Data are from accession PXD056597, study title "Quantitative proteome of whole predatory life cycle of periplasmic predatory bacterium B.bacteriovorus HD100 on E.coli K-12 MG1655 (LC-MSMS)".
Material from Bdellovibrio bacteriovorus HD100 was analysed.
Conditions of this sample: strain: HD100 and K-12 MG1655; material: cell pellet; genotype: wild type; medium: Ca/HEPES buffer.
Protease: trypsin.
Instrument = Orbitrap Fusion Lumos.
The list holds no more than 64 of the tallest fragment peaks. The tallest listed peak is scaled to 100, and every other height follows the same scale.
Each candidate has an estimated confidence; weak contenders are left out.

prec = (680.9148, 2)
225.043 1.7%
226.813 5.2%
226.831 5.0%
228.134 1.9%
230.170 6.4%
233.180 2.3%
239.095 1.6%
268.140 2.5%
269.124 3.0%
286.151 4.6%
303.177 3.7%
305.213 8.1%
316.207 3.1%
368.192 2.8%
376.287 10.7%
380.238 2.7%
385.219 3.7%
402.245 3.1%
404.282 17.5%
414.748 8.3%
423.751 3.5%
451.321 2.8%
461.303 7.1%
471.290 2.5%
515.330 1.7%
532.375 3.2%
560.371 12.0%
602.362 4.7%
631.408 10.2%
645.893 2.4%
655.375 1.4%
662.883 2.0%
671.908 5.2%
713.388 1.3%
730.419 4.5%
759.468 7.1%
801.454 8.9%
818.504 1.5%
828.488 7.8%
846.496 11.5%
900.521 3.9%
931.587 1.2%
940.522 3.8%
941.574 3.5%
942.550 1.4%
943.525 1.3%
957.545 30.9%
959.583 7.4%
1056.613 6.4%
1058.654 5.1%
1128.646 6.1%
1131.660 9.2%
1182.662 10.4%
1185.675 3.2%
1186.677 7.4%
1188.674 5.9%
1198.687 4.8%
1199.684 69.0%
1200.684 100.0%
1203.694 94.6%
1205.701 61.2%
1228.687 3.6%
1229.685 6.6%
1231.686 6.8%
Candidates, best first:
1. (tmtpro)-VGVAQSIVQR (very strong)
Mods: a TMTpro tag on the N-terminus | Elemental formula: C53[13C]7H106N16[15N]2O17 | Calculated monoisotopic mass: 1359.8159 Da | Precursor error: -0.6 ppm | Matched intensity: 30% | Bond coverage: 8 of 9 | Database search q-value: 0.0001 | Protein: Endonuclease MutS2 (mutS, Q6MNH7) | Protein's organism: Bdellovibrio bacteriovorus | Neutral mass: 1359.815 Da
Fragment matches:
228.134,GVA internal
286.151,y2-17
303.177,y2
305.213,whole tag
376.287,a1
385.219,y3-17
402.245,y3
404.282,b1
461.303,b2
515.330,y4
532.375,a3
560.371,b3
602.362,y5
631.408,b4
671.908,precursor-18(2+)
713.388,y6-17
730.419,y6
759.468,b5
801.454,y7
818.504,a6
828.488,b6-18
846.496,b6
900.521,y8
931.587,a7
940.522,y9-17
941.574,b7-18
942.550,b7-17
957.545,y9
959.583,b7
1058.654,b8